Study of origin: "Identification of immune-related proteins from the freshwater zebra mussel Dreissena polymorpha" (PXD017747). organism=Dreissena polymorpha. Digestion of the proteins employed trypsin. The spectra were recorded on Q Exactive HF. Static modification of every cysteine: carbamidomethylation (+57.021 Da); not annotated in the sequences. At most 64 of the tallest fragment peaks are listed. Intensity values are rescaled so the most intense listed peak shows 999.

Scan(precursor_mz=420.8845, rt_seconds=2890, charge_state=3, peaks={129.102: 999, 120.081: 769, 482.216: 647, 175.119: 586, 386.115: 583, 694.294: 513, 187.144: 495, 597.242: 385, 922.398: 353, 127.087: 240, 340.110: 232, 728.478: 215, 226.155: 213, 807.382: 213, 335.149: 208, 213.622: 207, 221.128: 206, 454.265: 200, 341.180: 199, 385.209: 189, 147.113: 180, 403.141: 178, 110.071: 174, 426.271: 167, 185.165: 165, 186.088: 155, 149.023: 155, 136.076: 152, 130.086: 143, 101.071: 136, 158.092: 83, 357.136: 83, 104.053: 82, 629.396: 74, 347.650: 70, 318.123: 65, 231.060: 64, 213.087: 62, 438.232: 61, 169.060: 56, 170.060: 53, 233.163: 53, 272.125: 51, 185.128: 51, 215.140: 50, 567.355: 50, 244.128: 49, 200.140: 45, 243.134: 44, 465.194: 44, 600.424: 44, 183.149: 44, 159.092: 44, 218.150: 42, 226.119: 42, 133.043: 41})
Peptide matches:
1. LPKDLPDFCR (prob. 0.99)
Modifications: only the fixed ones
Theoretical neutral mass: 1259.6332 Da
Cleavages seen: 7 of 9
Observed mass: 1259.632 Da
Order not shown by the fragments: L1-K3
Fragment ions: 120.081 -> immonium F | 482.216 -> y3 | 175.119 -> y1 | 694.294 -> y5 | 597.242 -> y4 | 922.398 -> y7 | 807.382 -> y6 | 335.149 -> y2 | 454.265 -> b4 | 341.180 -> int PKD | 426.271 -> a4 | 158.092 -> y1-NH3 | 347.650 -> y5^2 | 318.123 -> y2-NH3 | 567.355 -> b5 | 465.194 -> y3-NH3 | 183.149 -> a2 | 133.043 -> immonium C(cam)